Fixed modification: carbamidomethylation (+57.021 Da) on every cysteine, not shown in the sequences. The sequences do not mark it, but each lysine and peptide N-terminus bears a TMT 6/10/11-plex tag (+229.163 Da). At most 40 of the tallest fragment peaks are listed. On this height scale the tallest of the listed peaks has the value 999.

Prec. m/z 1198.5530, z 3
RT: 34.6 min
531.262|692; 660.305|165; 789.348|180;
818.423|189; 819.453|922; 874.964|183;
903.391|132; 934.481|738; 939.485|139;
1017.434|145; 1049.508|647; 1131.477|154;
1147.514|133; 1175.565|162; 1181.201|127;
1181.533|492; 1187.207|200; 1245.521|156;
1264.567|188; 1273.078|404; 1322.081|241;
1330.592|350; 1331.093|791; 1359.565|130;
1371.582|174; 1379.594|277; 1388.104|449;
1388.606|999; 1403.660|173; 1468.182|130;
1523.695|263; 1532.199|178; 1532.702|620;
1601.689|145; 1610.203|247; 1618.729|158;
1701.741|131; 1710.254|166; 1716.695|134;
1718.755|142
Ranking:
  EGDEENNNNNNNEEINKDDDTNNNK (secure)
Mods: only the fixed ones
Chemical formula: C133[13C]12H228N41[15N]3O62
Explained intensity: 80%
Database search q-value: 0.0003
Protein: Endoplasmic reticulum chaperone GRP170 (PF3D7_1344200, C0H5H0)
Protein's organism: Plasmodium falciparum
Measured neutral mass: 3592.637 Da
Order not fixed by the main ion series: E1-D3, N11-E13, N16-D18, T21-K25
Fragment assignments: 531.262 b3, 660.305 b4, 789.348 b5, 818.423 y10++, 819.453 y5, 874.964 y11++, 903.391 b6, 934.481 y6, 939.485 y12++, 1017.434 b7, 1049.508 y7, 1131.477 b8, 1147.514 y8-NH3, 1245.521 b9, 1264.567 b18-NH3++, 1273.078 b18++, 1322.081 b19-NH3++, 1330.592 b19++, 1331.093 b19++ iso1, 1359.565 b10, 1379.594 b20-NH3++, 1388.104 b20++, 1388.606 b20++ iso1, 1523.695 y22-NH3++, 1532.199 y22++, 1532.702 y22++ iso1, 1716.695 b13

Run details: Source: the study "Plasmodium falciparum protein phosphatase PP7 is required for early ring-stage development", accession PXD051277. Origin (species): Plasmodium falciparum 3D7. Sample details: strain: 3D7 DiCre PP7-HA:loxP; material: schizonts (saponin-lysed parasite pellet); medium: RPMI 1640 with Albumax II in human erythrocytes; extract: SMOAC phosphopeptide enrichment, basic reversed-phase fractionation; tmt channels: vehicle (DMSO) vs rapamycin-induced PP7 disruption, 5 each; fraction: fraction 4. The digestion used trypsin. Recorded with CID fragmentation (instrument: Orbitrap Eclipse).